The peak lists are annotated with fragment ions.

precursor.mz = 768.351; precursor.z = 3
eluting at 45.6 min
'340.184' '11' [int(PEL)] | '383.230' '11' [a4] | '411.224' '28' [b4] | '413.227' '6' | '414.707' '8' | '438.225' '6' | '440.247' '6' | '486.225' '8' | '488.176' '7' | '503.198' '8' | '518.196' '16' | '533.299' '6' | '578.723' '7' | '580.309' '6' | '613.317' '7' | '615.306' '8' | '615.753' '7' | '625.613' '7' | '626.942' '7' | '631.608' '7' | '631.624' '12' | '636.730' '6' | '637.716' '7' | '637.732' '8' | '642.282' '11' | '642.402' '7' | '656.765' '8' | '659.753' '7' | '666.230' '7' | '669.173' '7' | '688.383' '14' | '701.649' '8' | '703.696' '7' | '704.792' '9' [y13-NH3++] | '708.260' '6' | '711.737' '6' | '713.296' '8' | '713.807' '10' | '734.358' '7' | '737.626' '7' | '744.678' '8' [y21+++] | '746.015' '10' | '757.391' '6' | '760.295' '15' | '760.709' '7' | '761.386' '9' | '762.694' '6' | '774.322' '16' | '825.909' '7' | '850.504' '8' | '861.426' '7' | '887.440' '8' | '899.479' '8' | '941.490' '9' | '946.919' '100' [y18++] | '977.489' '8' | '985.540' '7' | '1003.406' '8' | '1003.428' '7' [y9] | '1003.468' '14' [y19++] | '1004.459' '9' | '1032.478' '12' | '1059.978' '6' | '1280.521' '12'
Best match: APELPAVAEFSTSETMGHSADR (60%)
Observed mass: 2302.031 Da

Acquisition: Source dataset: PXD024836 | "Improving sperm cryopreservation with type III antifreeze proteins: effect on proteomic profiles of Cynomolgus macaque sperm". Experimental condition: organism: Macaca fascicularis; material: sperm. The digestion used trypsin. These spectra were measured on timsTOF Pro.